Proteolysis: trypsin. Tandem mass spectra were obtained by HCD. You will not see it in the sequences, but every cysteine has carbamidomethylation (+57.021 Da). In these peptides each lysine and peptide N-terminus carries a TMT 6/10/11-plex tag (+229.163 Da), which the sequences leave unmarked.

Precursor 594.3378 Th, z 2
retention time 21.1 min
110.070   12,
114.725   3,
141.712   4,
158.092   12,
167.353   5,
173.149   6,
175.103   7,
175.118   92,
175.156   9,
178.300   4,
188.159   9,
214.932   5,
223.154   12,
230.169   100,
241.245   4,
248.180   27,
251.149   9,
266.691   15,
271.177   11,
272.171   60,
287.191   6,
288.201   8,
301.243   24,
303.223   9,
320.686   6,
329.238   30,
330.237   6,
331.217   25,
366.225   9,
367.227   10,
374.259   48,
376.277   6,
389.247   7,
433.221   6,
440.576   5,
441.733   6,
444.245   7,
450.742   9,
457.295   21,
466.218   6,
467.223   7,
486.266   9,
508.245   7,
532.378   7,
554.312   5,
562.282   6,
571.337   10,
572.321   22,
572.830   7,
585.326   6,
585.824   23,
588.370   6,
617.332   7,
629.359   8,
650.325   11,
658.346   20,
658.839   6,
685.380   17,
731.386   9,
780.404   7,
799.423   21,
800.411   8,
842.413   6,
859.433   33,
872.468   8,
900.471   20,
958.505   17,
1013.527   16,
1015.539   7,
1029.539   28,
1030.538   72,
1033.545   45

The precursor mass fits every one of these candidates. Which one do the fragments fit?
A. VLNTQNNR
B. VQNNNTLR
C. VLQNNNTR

B, namely VQNNNTLR. Matches among the b and y ions: 3 for A, 11 for B and 3 for C.

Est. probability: 0.99
Labelled peaks:
| m/z | ion |
|---|---|
| 158.092 | y1-NH3 |
| 175.118 | y1 |
| 230.169 | intact tag |
| 271.177 | y2-NH3 |
| 288.201 | y2 |
| 301.243 | a1 |
| 329.238 | b1 |
| 389.247 | y3 |
| 457.295 | b2 |
| 486.266 | y4-NH3 |
| 554.312 | b3-NH3 |
| 571.337 | b3 |
| 585.326 | p-H2O^2 |
| 585.824 | p-NH3^2 |
| 617.332 | y5 |
| 685.380 | b4 |
| 799.423 | b5 |
| 842.413 | y7-NH3 |
| 859.433 | y7 |
| 900.471 | b6 |